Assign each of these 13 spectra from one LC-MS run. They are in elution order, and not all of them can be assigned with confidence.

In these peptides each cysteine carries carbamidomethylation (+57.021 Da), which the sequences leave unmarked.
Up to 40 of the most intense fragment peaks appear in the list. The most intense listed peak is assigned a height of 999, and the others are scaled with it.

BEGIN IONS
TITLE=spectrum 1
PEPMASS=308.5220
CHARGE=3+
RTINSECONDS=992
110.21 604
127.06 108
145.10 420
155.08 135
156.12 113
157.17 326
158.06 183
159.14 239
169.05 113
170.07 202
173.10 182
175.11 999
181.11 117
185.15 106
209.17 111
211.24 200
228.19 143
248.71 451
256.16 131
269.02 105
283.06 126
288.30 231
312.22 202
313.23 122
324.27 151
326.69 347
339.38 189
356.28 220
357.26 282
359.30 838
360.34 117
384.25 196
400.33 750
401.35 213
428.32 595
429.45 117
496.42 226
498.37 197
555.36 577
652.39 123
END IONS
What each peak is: nothing assigned
Interpretation: unidentified

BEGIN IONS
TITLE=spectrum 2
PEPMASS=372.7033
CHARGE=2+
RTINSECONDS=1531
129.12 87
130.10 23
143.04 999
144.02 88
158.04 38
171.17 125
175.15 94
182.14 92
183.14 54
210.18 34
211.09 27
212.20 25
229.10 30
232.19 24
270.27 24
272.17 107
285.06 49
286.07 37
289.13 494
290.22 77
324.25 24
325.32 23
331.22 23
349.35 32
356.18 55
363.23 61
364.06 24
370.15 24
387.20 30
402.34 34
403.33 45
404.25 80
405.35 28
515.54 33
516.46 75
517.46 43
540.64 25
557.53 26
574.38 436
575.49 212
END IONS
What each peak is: 143.04 = a2, 171.17 = b2, 175.15 = y1, 210.18 = b3-H2O, 272.17 = y2-NH3, 289.13 = y2, 387.20 = y3-NH3, 404.25 = y3, 405.35 = y3 isotope, 574.38 = y5, 575.49 = y5 isotope
Interpretation: GIGLDNR
Conf.: probable
Formula: C30H53N11O11

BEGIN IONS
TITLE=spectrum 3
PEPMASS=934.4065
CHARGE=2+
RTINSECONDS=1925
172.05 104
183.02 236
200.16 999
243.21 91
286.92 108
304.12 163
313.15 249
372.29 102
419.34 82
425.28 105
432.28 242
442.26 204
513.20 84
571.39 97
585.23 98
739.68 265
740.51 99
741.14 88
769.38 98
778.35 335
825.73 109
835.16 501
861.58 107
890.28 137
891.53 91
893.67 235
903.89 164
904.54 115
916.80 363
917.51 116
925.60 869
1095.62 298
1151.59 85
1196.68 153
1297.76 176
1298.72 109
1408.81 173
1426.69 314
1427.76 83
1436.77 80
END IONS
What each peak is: nothing assigned
Interpretation: unknown

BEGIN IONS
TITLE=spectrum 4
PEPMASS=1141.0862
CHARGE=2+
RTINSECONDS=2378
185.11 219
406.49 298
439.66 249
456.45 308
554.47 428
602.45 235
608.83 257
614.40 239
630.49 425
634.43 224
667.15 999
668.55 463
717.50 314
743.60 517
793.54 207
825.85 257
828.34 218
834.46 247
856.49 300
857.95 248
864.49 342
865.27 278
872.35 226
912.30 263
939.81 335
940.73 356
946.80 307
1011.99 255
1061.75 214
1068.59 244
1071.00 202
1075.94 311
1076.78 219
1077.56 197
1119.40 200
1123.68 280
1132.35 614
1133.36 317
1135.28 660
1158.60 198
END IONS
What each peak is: nothing assigned
Interpretation: unknown

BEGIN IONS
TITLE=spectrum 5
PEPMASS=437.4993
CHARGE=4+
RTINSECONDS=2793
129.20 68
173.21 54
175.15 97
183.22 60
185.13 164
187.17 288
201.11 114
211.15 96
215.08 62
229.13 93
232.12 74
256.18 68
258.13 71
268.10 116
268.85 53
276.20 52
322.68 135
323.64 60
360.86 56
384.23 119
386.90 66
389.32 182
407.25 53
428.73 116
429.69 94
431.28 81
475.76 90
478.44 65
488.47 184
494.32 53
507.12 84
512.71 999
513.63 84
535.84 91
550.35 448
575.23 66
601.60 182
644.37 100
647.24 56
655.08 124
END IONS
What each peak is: nothing assigned
Interpretation: unidentified

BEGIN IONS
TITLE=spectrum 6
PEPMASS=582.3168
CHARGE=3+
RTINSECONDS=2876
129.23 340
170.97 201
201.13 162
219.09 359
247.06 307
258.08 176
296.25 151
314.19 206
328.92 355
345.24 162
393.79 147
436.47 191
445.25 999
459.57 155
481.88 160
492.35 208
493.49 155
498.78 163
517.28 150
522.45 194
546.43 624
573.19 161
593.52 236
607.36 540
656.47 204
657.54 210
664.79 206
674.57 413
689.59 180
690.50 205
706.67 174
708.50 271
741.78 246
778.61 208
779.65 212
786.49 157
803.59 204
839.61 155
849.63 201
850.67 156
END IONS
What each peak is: 296.25 = b3-NH3, 445.25 = y5, 546.43 = y6, 593.52 = b7-H2O, 656.47 = y7-H2O, 674.57 = y7, 839.61 = b9
Interpretation: LKAAGIGLDTMQTGAAAR
Conf.: uncertain

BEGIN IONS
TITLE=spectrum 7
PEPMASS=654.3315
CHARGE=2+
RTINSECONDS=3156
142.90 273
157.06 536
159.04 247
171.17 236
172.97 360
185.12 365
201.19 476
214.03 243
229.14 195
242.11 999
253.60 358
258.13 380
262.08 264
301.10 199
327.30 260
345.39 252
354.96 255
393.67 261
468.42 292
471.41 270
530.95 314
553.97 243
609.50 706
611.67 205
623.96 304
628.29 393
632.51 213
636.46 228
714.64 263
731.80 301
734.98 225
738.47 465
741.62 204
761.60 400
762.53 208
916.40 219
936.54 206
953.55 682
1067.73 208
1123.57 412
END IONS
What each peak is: 157.06 = a2, 185.12 = b2, 214.03 = a3, 242.11 = b3, 262.08 = y2, 327.30 = a4, 468.42 = y8-H2O++, 609.50 = y5, 738.47 = y6, 936.54 = y8-NH3, 953.55 = y8, 1123.57 = y10
Interpretation: ALGLSQEEFASR
Conf.: probable
Formula: C56H90N16O20; Species: Methylorubrum extorquens

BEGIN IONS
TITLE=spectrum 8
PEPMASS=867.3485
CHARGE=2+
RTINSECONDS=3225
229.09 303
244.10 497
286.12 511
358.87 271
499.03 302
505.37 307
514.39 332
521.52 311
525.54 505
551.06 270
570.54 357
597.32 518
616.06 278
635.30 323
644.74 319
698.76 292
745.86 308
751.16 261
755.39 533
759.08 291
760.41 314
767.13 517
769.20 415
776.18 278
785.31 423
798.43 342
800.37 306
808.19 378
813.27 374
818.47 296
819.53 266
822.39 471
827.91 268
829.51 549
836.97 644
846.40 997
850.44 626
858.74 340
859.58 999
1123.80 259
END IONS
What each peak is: nothing assigned
Interpretation: unidentified

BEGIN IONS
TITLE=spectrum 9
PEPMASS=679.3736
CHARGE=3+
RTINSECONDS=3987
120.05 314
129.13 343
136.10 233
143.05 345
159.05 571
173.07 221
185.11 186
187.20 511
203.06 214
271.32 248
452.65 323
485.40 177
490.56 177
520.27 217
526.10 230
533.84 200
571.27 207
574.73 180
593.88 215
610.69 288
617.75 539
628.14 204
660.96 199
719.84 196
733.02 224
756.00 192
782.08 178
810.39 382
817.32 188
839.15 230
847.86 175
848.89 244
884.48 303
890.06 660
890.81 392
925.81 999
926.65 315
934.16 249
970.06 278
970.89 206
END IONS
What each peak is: 159.05 = a2, 187.20 = b2, 485.40 = y8++, 571.27 = y5 or b6-H2O, 593.88 = y15+++, 610.69 = y10++, 617.75 = y16+++, 810.39 = y14++, 817.32 = b8, 890.06 = y15++, 925.81 = y16++
Interpretation: SVACGNEVLHRELIGLLR
Conf.: favoured

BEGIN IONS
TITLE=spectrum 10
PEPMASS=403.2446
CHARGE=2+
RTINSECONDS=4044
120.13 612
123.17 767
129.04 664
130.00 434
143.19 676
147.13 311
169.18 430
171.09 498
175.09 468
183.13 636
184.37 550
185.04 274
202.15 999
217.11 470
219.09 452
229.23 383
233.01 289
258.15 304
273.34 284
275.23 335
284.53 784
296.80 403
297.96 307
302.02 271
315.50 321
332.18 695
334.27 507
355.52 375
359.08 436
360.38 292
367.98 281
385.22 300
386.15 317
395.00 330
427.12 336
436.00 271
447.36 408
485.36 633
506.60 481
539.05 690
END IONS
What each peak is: nothing assigned
Interpretation: none found

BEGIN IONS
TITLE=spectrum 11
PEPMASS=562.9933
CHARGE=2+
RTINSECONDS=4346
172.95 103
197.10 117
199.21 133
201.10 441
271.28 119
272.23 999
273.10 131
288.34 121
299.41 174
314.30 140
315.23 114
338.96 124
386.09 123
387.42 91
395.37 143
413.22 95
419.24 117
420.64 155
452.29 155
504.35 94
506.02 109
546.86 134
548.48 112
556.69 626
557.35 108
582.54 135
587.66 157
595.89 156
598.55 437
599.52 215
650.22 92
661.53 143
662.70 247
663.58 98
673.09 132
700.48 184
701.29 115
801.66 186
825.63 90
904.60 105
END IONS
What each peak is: nothing assigned
Interpretation: no peptide assigned

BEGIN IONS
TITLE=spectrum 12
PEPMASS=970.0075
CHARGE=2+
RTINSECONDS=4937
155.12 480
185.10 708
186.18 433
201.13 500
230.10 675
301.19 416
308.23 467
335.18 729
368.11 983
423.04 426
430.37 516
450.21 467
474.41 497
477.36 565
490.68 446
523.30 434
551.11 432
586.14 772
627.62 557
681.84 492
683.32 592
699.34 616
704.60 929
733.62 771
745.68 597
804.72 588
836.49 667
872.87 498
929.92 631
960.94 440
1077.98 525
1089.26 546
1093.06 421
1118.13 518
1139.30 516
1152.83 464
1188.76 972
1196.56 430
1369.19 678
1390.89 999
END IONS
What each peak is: 430.37 = y4, 450.21 = b5, 745.68 = y15++, 960.94 = precursor-H2O++, 1188.76 = y12, 1196.56 = b13, 1390.89 = y14
Interpretation: AAGYSVTTASSAEEALGLLK
Conf.: uncertain

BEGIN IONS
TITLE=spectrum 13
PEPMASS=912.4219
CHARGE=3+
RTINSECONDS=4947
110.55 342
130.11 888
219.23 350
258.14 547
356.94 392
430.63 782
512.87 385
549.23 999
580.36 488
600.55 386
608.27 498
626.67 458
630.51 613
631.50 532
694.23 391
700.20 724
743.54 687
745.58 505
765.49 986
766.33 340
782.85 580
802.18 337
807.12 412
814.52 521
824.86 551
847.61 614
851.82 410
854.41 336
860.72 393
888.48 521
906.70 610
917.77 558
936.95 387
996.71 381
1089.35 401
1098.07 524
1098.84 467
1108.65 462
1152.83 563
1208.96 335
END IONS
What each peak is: nothing assigned
Interpretation: unassigned

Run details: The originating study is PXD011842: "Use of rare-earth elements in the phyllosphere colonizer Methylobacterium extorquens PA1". The sample was taken from Methylorubrum extorquens PA1. Sample details: strain: PA1; material: bacterial cells. The protein sample was treated with trypsin for digestion. MS instrument: Orbitrap Fusion | fragmentation: HCD. Fragments were measured at unit resolution, so match them within 0.5 m/z.